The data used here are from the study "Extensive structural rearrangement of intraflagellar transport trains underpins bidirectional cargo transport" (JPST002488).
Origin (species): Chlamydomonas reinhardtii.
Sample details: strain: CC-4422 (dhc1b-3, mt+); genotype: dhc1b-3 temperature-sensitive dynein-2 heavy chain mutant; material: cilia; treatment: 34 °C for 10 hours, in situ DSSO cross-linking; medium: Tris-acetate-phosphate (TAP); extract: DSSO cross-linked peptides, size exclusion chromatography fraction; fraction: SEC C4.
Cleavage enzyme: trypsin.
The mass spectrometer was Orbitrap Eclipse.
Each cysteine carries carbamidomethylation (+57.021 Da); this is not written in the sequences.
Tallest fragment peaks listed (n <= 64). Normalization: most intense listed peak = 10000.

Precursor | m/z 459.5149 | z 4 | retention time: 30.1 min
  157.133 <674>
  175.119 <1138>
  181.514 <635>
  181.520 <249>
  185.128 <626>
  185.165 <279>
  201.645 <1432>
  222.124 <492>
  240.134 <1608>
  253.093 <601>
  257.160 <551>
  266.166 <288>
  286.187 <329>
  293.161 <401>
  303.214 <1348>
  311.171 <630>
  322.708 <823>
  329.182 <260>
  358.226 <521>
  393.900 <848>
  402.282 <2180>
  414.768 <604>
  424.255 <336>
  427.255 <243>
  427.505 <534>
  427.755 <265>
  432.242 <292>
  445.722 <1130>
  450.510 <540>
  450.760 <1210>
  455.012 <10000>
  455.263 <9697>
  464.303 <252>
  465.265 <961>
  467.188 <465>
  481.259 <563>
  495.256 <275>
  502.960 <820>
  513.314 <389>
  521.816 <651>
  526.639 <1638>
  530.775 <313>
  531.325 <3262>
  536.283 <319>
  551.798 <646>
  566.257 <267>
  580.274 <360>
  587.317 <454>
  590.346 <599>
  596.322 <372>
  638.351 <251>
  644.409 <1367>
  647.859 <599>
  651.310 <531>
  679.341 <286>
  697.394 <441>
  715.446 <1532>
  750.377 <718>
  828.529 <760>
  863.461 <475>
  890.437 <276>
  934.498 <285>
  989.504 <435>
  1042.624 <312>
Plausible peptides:
1. EKALVDHDVLALEVKR, 99%
Modified residues: none
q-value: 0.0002
Order taken from the database: none
Annotation:
  175.119 y1+
  303.214 y2+
  402.282 y3+
  201.645 y3++
  531.325 y4+
  266.166 y4++
  644.409 y5+
  322.708 y5++
  715.446 y6+
  358.226 y6++
  828.529 y7+
  414.768 y7++
  464.303 y8++
  1042.624 y9+
  521.816 y9++
  590.346 y10++
  393.900 y10+++
  647.859 y11++
  432.242 y11+++
  697.394 y12++
  465.265 y12+++
  502.960 y13+++
  526.639 y14+++
  427.255 y15++++
  329.182 b3+
  596.322 b11++
  286.187 y2-NH3+
  513.314 y4-H2O+
  257.160 y4-H2O++
  240.134 b2-H2O+
  311.171 b3-H2O+
  424.255 b4-H2O+
  638.351 b6-H2O+
  890.437 b8-H2O+
  445.722 b8-H2O++
  989.504 b9-H2O+
  495.256 b9-H2O++
  551.798 b10-H2O++
  587.317 b11-H2O++
  455.012 parent-H2O++++
  455.263 parent-NH3++++
  157.133 internal AL-CO
  185.128 internal AL
  253.093 internal DH
  467.188 internal VDHD